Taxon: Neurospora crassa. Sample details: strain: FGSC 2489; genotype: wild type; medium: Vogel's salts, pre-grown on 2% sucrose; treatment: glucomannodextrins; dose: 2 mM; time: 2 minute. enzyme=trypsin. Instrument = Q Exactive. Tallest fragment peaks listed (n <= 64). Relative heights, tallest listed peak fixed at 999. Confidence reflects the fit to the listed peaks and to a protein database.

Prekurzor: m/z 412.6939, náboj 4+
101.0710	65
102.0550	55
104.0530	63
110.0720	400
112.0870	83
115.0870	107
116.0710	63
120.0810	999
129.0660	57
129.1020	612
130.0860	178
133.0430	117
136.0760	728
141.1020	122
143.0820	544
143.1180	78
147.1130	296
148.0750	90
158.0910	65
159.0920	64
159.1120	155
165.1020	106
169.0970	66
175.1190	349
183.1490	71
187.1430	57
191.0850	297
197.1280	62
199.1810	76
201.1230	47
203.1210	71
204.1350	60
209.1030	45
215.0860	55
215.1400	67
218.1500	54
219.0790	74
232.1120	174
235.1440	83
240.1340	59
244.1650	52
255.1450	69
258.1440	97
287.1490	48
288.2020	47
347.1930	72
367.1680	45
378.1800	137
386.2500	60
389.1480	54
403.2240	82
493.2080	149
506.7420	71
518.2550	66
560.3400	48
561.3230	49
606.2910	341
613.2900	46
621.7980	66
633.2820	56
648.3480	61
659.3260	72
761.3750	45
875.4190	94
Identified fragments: 110.0720: imm(H), 112.0870: imm(R-NH3), 120.0810: imm(F), 133.0430: imm(C(cam)), 158.0910: y1-NH3, 175.1190: y1, 240.1340: VSA-H2O internal, 258.1440: VSA internal, 367.1680: SAAH internal, 403.2240: y3, 506.7420: y8++, 518.2550: y4, 633.2820: y5, 761.3750: y6, 875.4190: y7
First choice: FC[+57.0215]VSAAHNKDDLDR, 99%
Backbone bonds with an ion: 7 of 13 | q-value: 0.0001